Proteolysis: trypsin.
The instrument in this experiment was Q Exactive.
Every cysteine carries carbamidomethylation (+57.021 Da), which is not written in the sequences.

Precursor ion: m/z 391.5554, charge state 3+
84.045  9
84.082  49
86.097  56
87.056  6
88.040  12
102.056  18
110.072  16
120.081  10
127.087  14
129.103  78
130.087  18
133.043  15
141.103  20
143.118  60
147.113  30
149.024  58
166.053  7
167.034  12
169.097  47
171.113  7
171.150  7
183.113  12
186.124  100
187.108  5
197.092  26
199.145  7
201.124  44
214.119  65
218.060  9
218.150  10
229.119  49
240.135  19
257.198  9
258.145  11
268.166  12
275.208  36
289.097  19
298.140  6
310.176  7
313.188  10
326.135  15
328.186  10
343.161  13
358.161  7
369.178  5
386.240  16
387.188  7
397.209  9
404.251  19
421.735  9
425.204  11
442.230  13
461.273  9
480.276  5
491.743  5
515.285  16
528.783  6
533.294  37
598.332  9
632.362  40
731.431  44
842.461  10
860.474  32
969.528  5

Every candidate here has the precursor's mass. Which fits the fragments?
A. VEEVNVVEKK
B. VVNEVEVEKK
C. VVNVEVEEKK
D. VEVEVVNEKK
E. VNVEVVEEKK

E: VNVEVVEEKK. Matched b and y ions by option: 5 for A, 9 for B, 8 for C, 5 for D and 11 for E.

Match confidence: almost certain, 99%
What each peak is:
- 186.124: a2
- 129.103: y1-H2O
- 214.119: b2
- 84.082: immonium K-NH3
- 229.119: internal-VE
- 731.431: y6
- 201.124: internal-VE-CO
- 632.362: y5
- 533.294: y4
- 275.208: y2
- 860.474: y7
- 147.113: y1
- 197.092: b2-NH3
- 404.251: y3
- 102.056: immonium E
- 130.087: y1-NH3
- 386.240: y3-H2O
- 515.285: y4-H2O
- 343.161: internal-NVE
- 442.230: b4
- 258.145: y4-H2O^2
- 425.204: b4-NH3
- 313.188: b3
- 328.186: internal-VEV
- 842.461: y7-H2O
- 421.735: y7-H2O^2
- 257.198: y2-H2O
- 84.045: immonium E-H2O
- 171.150: internal-VV-CO
- 199.145: internal-VV
- 387.188: internal-EEK
- 358.161: internal-VEE
- 310.176: internal-VEV-H2O
- 528.783: y9-NH3^2
- 87.056: immonium N
- 369.178: internal-EEK-H2O
- 480.276: y8^2